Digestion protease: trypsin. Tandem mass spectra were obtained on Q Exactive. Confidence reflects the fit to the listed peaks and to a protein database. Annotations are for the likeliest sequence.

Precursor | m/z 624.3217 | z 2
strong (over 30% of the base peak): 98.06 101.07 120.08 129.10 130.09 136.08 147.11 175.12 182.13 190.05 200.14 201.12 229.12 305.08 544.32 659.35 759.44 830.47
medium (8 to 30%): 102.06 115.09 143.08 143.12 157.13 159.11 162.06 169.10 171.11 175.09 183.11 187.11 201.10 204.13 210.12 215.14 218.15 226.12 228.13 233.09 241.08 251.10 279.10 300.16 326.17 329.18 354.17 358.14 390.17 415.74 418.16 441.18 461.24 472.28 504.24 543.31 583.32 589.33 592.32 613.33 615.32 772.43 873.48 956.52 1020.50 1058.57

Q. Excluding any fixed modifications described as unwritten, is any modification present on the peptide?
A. Yes, it has oxidation on M3.

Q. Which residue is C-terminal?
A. That is arginine (R).

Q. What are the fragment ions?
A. 175.12 = y1; 544.32 = y5; 659.35 = y6; 772.43 = y7; 873.48 = y8; 228.13 = b2; 956.52 = y9-CH4SO; 210.12 = b2-H2O; 358.14 = b3-NH3; 101.07 = a1; 200.14 = a2; 592.32 = p-CH4SO 2+; 615.32 = p-H2O 2+

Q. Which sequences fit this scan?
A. QVM[Oxidation]TIDVNGVR
Assignment confidence: 99%

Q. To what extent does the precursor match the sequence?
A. The theoretical m/z is 624.3243, which gives an error of -4.1 ppm.

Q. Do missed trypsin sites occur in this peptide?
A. No missed cleavages.

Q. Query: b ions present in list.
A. b2.

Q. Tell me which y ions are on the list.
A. y1, y5, y6, y7 and y8.